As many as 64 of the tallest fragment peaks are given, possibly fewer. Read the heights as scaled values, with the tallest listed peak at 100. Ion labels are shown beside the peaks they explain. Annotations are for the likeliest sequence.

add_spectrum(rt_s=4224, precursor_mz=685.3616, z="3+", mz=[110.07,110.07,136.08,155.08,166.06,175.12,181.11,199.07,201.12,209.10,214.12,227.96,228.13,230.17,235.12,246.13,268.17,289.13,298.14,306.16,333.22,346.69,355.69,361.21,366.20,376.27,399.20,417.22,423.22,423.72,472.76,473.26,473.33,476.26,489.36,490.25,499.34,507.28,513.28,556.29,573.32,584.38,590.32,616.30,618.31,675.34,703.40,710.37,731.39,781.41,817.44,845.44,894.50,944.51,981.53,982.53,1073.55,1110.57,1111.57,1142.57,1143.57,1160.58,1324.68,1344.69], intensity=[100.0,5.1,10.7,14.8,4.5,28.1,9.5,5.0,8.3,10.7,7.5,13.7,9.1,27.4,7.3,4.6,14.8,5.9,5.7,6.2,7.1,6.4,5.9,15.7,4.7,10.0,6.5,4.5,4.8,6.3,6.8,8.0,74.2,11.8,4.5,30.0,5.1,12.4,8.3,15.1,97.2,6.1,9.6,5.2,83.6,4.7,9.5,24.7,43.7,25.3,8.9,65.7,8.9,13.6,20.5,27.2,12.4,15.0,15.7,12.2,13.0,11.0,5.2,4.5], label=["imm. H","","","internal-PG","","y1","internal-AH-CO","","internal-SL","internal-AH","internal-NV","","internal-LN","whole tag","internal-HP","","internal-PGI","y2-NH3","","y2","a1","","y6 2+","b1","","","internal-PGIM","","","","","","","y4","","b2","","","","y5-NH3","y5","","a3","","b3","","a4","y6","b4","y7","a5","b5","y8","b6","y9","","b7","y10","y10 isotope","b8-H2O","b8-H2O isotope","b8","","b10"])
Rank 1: [TMT6plex]-MEQLNVESLAHPGIMR (prob. 99%)
Modified residues: a TMT 6/10/11-plex tag on the N-terminus
Precursor error: -1.1 ppm
Cleavages seen: 14 of 15
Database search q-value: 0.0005
Observed mass: 2053.063 Da

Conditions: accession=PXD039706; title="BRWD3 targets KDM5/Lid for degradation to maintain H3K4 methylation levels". The material is from Drosophila melanogaster. enzyme=trypsin. Fragmentation: HCD; instrument: Orbitrap Fusion.